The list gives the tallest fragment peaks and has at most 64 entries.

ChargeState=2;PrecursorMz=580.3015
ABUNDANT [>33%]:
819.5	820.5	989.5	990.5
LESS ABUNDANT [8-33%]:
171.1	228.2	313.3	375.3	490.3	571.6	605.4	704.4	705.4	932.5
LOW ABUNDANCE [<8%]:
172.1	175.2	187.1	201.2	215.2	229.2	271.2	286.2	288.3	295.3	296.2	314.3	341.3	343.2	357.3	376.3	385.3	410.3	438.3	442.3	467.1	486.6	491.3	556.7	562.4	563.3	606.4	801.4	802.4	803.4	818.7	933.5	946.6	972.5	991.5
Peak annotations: 175.2 = y1 +R; 288.3 = y2 +I; 375.3 = y3 +S; 490.3 = y4 +D; 605.4 = y5 +D; 704.4 = y6 +V; 819.5 = y7 +D; 932.5 = y8 +I; 989.5 = y9 +G; 171.1 = b2 +GI; 228.2 = b3 +G; 341.3 = b4 +I; 802.4 = y7-NH3; 313.3 = a4; 571.6 = precursor-H2O^2; 376.3 = y3 iso1; 491.3 = y4 iso1; 606.4 = y5 iso1; 705.4 = y6 iso1; 803.4 = y7-NH3 iso1; 820.5 = y7 iso1; 933.5 = y8 iso1; 990.5 = y9 iso1
Likeliest peptide: GIGIDVDDSIR
Estimated confidence: 0.99
Mods: none
Elemental formula: C48H82N14O19
Precursor error: +0.3 ppm
Bond coverage: 9 of 10
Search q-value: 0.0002
Measured neutral mass: 1158.588 Da
Order taken from the database: G1-I2

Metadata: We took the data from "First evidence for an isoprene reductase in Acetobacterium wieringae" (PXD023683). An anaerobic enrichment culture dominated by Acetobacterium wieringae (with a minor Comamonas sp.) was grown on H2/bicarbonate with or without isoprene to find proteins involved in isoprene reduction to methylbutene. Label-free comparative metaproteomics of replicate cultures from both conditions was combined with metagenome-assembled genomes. Sample conditions: organism: enrichment culture (Acetobacterium wieringae and Comamonas sp.); material: cells; medium: H2/bicarbonate minimal medium; treatment: no isoprene; time: 10 days. Proteolysis was carried out with trypsin. Fragmentation: HCD; instrument: Orbitrap Fusion Lumos. Fragments were measured at unit resolution, so match them within 0.5 m/z.